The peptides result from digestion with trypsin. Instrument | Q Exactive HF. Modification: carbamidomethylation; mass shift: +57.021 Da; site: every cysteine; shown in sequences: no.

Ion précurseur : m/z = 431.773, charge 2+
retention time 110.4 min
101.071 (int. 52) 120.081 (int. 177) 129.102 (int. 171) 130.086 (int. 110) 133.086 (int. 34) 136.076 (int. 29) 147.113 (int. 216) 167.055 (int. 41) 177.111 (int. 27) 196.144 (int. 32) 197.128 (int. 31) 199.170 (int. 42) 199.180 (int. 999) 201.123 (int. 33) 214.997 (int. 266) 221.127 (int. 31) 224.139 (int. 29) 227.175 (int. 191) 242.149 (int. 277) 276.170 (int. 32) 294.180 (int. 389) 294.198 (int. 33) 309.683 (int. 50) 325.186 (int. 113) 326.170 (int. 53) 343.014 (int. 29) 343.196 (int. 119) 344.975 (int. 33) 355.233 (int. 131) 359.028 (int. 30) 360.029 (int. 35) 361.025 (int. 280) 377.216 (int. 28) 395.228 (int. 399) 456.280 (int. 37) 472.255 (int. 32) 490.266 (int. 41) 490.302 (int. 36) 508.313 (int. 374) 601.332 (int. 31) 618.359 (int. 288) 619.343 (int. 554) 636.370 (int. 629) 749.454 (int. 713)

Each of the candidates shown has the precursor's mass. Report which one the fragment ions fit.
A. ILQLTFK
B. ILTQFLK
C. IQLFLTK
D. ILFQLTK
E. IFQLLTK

ILQLTFK (A). b and y ions matched to peaks: 8 for A, 5 for B, 5 for C, 4 for D and 2 for E.

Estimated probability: 99%
Ions assigned: 199.180: a2; 749.454: y6; 636.370: y5; 619.343: y5-NH3; 395.228: y3; 294.180: y2; 508.313: y4; 618.359: y5-H2O; 242.149: internal LQ; 147.113: y1; 227.175: b2; 120.081: imm F; 129.102: y1-H2O; 355.233: b3; 343.196: internal QLT; 325.186: internal QLT-H2O; 130.086: y1-NH3; 101.071: imm Q; 309.683: y5-H2O^2; 490.266: internal QLTF; 456.280: internal LQLT; 490.302: y4-H2O; 276.170: y2-H2O; 377.216: y3-H2O